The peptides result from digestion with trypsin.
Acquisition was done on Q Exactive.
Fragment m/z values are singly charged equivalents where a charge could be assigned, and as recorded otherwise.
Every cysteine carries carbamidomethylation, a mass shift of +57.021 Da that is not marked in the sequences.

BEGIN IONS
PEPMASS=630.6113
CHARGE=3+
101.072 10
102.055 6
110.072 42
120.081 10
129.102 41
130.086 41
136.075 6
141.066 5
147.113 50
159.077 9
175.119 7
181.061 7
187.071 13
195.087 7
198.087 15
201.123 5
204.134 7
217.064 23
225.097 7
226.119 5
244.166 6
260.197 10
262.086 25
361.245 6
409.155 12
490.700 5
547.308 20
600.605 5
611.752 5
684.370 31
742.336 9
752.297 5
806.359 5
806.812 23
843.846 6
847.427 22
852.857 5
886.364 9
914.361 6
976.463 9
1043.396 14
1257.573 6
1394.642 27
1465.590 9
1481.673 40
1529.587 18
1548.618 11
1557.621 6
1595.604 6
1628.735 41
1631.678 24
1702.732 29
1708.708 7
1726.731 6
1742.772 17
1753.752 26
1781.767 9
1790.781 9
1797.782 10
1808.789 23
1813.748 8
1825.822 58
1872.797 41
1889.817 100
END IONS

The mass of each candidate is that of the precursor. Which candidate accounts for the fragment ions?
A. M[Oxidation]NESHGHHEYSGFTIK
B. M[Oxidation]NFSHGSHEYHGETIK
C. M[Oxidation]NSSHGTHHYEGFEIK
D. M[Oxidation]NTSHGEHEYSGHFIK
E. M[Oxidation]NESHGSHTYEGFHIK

The answer is B, M[Oxidation]NFSHGSHEYHGETIK. Matching the b and y ions to the spectrum gives 7 for A, 17 for B, 5 for C, 6 for D and 5 for E.

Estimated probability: 0.99
Identified fragments: Imm-E = 102.055 | Imm-H = 110.072 | Imm-F = 120.081 | y1-H2O = 129.102 | y1-NH3 = 130.086 | Imm-Y = 136.075 | y1 = 147.113 | int GE-CO = 159.077 | int GE = 187.071 | int HG = 195.087 | b2-CH4SO = 198.087 | int SH = 225.097 | y2 = 260.197 | b2 = 262.086 | y3 = 361.245 | b3 = 409.155 | y5 = 547.308 | y6 = 684.370 | y14-NH3²⁺ = 806.359 | b14-H2O²⁺ = 806.812 | y7 = 847.427 | a8 = 886.364 | b8 = 914.361 | y8 = 976.463 | b9 = 1043.396 | y11 = 1257.573 | y12 = 1394.642 | b13-CH4SO = 1465.590 | y13 = 1481.673 | b13 = 1529.587 | y14 = 1628.735 | y15 = 1742.772 | parent = 1889.817